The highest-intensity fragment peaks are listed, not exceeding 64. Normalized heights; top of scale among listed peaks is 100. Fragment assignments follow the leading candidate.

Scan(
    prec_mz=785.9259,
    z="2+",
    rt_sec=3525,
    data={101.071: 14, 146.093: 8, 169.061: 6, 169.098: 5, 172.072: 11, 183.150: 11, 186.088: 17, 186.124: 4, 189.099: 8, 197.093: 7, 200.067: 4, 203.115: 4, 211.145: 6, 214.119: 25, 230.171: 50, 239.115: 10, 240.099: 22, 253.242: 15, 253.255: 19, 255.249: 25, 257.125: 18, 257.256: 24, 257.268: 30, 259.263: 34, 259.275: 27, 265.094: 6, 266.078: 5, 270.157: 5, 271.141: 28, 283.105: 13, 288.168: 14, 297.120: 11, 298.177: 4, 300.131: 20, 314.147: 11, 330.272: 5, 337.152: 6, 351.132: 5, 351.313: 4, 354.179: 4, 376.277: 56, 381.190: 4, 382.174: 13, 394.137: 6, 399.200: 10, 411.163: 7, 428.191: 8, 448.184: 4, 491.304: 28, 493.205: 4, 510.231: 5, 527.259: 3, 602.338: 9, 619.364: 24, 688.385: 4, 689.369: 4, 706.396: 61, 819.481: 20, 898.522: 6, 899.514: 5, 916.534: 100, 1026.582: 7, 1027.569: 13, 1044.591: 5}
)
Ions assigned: y1 +K[TMT6plex] 376.28, y2 +D 491.30, y3 +Q 619.36, y4 +S 706.40, y5 +L 819.48, y6 +P 916.53, y7 +Q 1044.59, b2 +VN 214.12, b3 +G 271.14, b4 +Q 399.20, b5 +Q 527.26, y3-NH3 602.34, y4-H2O 688.39, y4-NH3 689.37, y6-H2O 898.52, y6-NH3 899.51, y7-H2O 1026.58, y7-NH3 1027.57, b2-NH3 197.09, b4-H2O 381.19, b4-NH3 382.17, b5-NH3 510.23, a2 186.12, NG internal 172.07, PL-CO internal 183.15, GQ internal 186.09, PL internal 211.15, QQ internal 257.13, PLS internal 298.18, NGQ internal 300.13, GQQ internal 314.15, QQP internal 354.18, NGQQ internal 428.19, imm(Q) 101.07, tag ion 230.17
Peptide call: VNGQQQPLSQDK[TMT6plex] (99%)
Molecular formula: C63[13C]4H112N19[15N]O23
Calculated mass: 1569.8314 Da
Share of listed intensity explained: 65%
Bonds covered: 10 of 11
Taxon: Mytilus galloprovincialis
Neutral mass: 1569.837 Da

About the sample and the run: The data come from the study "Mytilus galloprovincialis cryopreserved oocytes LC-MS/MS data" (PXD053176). Material from Mytilus galloprovincialis was analysed. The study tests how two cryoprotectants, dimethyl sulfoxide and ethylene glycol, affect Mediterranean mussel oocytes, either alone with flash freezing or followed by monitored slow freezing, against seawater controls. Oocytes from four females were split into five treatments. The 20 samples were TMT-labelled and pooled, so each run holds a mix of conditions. Cleaved with trypsin. Instrument | LTQ Orbitrap Elite.